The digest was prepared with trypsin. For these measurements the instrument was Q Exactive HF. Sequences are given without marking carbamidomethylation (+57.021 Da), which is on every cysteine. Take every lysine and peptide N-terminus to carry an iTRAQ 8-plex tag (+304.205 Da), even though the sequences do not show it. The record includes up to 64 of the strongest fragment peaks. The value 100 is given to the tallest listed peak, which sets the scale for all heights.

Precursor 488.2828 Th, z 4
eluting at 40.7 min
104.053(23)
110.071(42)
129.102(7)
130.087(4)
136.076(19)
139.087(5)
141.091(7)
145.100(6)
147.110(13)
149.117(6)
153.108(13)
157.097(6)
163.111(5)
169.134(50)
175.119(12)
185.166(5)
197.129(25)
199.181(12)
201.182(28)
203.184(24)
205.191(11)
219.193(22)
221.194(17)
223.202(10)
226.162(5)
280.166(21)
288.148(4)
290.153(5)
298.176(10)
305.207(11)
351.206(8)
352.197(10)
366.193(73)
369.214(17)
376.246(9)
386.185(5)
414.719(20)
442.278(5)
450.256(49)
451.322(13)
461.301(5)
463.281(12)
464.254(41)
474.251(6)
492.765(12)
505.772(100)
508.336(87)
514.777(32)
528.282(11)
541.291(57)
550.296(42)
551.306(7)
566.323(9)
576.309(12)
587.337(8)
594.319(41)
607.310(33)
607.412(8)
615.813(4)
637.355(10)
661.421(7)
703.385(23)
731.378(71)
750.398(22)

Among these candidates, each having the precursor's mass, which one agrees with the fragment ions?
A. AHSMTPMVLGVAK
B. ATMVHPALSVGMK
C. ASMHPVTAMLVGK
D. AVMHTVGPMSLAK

Chosen: C (ASMHPVTAMLVGK). The counts of b and y ions that match are 6 for A, 4 for B, 15 for C and 4 for D.

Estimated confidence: 99%
Fragment matches:
* 451.322 = y1
* 226.162 = y1^2
* 508.336 = y2
* 607.412 = y3
* 376.246 = b1
* 463.281 = b2
* 594.319 = b3
* 731.378 = b4
* 366.193 = b4^2
* 414.719 = b5^2
* 464.254 = b6^2
* 514.777 = b7^2
* 550.296 = b8^2
* 615.813 = b9^2
* 750.398 = b12^2
* 576.309 = b3-H2O
* 505.772 = b7-H2O^2
* 541.291 = b8-H2O^2
* 566.323 = a3
* 703.385 = a4
* 129.102 = VG-CO internal
* 157.097 = VG internal
* 169.134 = PV-CO internal
* 197.129 = PV internal
* 280.166 = PVT-H2O internal
* 298.176 = PVT internal
* 369.214 = PVTA internal
* 104.053 = M immonium
* 110.071 = H immonium